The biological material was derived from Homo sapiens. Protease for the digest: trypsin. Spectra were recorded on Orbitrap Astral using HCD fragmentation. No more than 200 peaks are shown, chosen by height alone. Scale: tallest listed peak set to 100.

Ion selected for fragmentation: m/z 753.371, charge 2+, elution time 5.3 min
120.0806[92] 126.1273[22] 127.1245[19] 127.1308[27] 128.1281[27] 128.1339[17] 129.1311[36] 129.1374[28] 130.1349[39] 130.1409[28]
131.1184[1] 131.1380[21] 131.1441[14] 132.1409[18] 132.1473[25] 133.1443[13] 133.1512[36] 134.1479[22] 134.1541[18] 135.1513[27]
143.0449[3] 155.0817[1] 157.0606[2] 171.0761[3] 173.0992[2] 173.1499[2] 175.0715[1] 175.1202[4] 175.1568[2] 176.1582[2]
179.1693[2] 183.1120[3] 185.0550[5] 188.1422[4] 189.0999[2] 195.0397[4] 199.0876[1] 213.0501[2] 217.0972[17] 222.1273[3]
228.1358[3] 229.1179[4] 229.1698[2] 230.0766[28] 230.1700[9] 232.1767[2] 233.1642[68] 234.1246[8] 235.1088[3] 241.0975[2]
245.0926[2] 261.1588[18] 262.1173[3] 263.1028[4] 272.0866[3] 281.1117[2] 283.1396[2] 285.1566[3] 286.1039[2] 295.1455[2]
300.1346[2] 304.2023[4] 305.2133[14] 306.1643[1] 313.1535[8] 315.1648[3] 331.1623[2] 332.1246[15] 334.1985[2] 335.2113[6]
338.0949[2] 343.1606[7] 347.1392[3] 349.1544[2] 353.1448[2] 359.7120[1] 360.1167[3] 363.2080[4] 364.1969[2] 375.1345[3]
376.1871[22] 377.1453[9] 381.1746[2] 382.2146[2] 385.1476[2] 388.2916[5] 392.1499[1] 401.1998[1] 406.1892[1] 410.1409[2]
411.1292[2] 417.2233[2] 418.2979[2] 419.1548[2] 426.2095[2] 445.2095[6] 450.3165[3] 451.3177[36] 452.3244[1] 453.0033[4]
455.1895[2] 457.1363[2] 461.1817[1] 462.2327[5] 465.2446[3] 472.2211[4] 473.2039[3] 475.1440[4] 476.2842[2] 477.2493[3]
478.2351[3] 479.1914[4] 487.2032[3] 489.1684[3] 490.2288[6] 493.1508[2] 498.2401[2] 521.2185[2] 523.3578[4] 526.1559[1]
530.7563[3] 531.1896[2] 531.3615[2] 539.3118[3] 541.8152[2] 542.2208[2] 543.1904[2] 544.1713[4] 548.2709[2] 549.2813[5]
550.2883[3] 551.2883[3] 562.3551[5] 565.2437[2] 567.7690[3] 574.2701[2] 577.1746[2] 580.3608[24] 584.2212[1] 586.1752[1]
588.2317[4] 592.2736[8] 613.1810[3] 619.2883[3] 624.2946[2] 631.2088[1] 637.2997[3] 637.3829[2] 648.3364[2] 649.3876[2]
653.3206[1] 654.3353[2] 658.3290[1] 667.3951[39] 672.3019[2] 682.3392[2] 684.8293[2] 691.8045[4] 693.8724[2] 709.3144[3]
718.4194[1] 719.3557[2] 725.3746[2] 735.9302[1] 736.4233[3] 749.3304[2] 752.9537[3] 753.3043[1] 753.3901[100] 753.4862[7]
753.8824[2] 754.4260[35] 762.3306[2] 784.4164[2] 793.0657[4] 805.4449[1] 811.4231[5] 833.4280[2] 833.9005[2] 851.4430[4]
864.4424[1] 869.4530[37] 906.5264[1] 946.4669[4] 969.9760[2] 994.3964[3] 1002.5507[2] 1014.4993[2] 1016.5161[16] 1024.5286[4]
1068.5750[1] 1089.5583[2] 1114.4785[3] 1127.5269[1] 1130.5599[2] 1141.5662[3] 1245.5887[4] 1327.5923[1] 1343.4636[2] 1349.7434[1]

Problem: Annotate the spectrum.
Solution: immonium F = 120.0806 | reporter ion = 126.1273 | reporter ion = 127.1245 | reporter ion = 127.1308 | reporter ion = 128.1281 | reporter ion = 128.1339 | reporter ion = 129.1311 | reporter ion = 129.1374 | reporter ion = 130.1349 | reporter ion = 130.1409 | reporter ion = 131.1380 | reporter ion = 131.1441 | reporter ion = 132.1409 | reporter ion = 132.1473 | reporter ion = 133.1443 | reporter ion = 133.1512 | reporter ion = 134.1479 | reporter ion = 134.1541 | reporter ion = 135.1513 | int. SS-H2O = 157.0606 | int. SS = 175.0715 | int. LD = 229.1179 | int. DN = 230.0766 | a2 = 233.1642 | int. NF-CO = 234.1246 | int. FD-CO = 235.1088 | b2 = 261.1588 | int. NF = 262.1173 | int. FD = 263.1028 | whole tag = 305.2133 | int. LDN = 343.1606 | b3 = 376.1871 | int. DNF = 377.1453 | y1 = 451.3177 | y1 M+1 = 452.3244 | a4 = 462.2327 | b4-H2O = 472.2211 | b4-NH3 = 473.2039 | b4 = 490.2288 | y2-H2O = 562.3551 | y2 = 580.3608 | b5-H2O = 619.2883 | b5 = 637.2997 | y3-H2O = 649.3876 | y3 = 667.3951 | y4-H2O = 736.4233 | y5-H2O = 851.4430 | y5 = 869.4530 | y6 = 1016.5161 | y7 = 1130.5599 | y8 = 1245.5887

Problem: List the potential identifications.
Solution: {"FLDNFDSSEK(+304.21)": "99%"}

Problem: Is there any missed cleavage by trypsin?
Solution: Count: 0.

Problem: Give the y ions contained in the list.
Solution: y1, y2, y3, y5, y6, y7 and y8.

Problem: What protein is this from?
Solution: Calcyphosin (CAPS, Q13938), residues 230 to 239.

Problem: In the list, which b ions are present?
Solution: b2, b3, b4 and b5.